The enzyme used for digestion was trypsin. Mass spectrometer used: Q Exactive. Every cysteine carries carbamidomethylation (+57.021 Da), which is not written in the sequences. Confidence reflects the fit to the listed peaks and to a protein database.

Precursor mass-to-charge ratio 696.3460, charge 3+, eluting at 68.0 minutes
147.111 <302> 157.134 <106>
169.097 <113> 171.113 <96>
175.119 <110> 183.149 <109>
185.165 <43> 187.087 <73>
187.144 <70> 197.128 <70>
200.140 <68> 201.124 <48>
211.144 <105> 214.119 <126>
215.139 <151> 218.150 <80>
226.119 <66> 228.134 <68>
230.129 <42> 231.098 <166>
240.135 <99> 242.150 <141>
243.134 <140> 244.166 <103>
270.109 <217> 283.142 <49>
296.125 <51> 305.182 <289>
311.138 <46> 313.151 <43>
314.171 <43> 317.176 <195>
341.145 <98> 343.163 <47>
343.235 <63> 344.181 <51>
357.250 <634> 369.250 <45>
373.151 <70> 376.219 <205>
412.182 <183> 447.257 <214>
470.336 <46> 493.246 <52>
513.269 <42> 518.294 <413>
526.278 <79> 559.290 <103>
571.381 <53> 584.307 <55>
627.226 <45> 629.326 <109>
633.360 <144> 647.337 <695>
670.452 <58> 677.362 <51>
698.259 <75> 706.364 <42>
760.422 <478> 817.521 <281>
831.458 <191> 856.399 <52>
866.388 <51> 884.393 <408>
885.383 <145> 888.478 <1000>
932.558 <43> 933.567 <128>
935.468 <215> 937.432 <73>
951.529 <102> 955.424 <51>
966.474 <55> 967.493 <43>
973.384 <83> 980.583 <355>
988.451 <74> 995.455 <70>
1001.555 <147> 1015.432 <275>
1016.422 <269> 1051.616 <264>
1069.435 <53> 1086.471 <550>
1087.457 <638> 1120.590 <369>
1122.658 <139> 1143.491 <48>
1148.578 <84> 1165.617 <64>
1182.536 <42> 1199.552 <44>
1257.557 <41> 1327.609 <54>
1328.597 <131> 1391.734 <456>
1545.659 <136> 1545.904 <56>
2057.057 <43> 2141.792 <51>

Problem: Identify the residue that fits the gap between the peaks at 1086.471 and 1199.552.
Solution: A difference of 113.081 is observed; it matches leucine or isoleucine (L/I), residue mass 113.084.

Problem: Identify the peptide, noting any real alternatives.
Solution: GIFAHNDEMALGAIEAAASAK, near certain

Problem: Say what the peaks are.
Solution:
mz,ion
147.111,y1
218.150,y2
305.182,y3
376.219,y4
447.257,y5
518.294,y6
647.337,y7
760.422,y8
831.458,y9
888.478,y10
1001.555,y11
171.113,b2
526.278,b5
884.393,b8
1015.432,b9
1086.471,b10
1199.552,b11
1327.609,b13
200.140,y2-H2O
201.124,y2-NH3
629.326,y7-H2O
866.388,b8-H2O
1069.435,b10-NH3
1182.536,b11-NH3
856.399,a8
214.119,int AAA
242.150,int ALG
314.171,int AIE
343.163,int EAAA
Likely interfering peptide: DGPAAYFVTIPIK [z=2] - b3 270.109, b4 341.145, y3 357.250, b5 412.182, y4 470.336, y5 571.381, y6 670.452, y7 817.521, y8 980.583, y9 1051.616, y10 1122.658